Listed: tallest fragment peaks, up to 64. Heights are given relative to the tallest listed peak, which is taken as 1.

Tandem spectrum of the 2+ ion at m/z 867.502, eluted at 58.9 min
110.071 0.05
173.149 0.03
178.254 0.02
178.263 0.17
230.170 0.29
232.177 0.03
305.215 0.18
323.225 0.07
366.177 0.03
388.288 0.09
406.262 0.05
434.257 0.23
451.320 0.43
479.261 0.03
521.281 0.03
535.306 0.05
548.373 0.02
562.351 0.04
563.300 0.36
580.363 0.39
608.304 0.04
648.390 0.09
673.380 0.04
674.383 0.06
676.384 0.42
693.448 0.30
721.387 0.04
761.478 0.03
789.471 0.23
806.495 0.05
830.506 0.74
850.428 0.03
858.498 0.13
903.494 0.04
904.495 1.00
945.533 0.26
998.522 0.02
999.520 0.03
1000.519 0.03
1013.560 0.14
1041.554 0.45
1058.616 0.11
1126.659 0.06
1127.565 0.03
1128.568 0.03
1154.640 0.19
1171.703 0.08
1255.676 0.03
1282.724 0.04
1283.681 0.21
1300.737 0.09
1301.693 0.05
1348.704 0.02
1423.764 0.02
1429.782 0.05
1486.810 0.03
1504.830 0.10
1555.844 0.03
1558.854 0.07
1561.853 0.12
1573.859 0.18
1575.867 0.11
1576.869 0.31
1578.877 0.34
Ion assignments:
- b_5+, 904.495
- y_4+, 830.506
- b_6+, 1041.554
- y_1+, 451.320
- b_3+, 676.384
- y_2+, 580.363
- b_2+, 563.300
- y_3+, 693.448
- y_5+, 945.533
- b_4+, 789.471
- b_1+, 434.257
- b_8+, 1283.681
- b_7+, 1154.640
- tag ion, 305.215
- a_6+, 1013.560
- precursor-H2O++, 858.498
- y_6+, 1058.616
- a_3+, 648.390
- y_8+, 1300.737
- y_7+, 1171.703
- a_1+, 406.262
- H immonium, 110.071
- a_2+, 535.306
- y_2-H2O+, 562.351
- y_8-H2O+, 1282.724
- b_6++, 521.281
- a_4+, 761.478
- internal LDH, 366.177
- internal LLDH, 479.261
Best hit: [TMTpro]-EELLDHLEK[TMTpro] 0.99
Mods: a TMTpro tag on the N-terminus and a TMTpro tag on K9; Molecular formula: C65[13C]14H130N14[15N]4O24; Calculated mass: 1732.9856 Da; Share of listed intensity explained: 71%; Bond coverage: 8 of 8; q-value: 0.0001; From protein: Tropomodulin-1 (Tmod1, P49813); Protein's organism: Mus musculus; Observed mass: 1732.989 Da; Order not shown by the fragments: none

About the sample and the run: The sample was prepared from Mus musculus. Cleavage enzyme: trypsin. Instrument and fragmentation method: Orbitrap Fusion Lumos, HCD.